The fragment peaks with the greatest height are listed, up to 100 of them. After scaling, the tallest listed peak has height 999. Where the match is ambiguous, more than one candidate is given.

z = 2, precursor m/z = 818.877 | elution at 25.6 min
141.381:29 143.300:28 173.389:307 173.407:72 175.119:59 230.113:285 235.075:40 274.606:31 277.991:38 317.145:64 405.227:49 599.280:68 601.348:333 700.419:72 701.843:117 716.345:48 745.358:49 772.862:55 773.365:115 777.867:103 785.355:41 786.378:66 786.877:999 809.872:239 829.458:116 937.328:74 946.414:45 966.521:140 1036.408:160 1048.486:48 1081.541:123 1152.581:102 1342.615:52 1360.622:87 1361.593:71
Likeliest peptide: M[Oxidation]SSYADHEVPVMVR
P(correct): 99%
Not ruled out: none
Bond coverage: 10 of 13
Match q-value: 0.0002
Interpreted peaks:
* 786.88 = parent-CH4SO++
* 601.35 = y_5
* 809.87 = parent-H2O++
* 1036.41 = b_9
* 966.52 = y_8
* 1081.54 = y_9
* 701.84 = y_12++
* 829.46 = y_7
* 1152.58 = y_10
* 937.33 = b_8
* 700.42 = y_6
* 175.12 = y_1
* 405.23 = y_3
* 745.36 = y_13++
* 235.08 = b_2

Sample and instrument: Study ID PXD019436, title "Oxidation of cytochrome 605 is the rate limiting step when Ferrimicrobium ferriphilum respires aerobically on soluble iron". The sample was obtained from Ferrimicrobium acidiphilum DSM 19497. The sample: run type: fraction series; strain: DSM 19497; material: cells; fraction: basic reverse phase fraction 07. Digestion: trypsin. The instrument was Orbitrap Fusion, and the fragmentation method was HCD.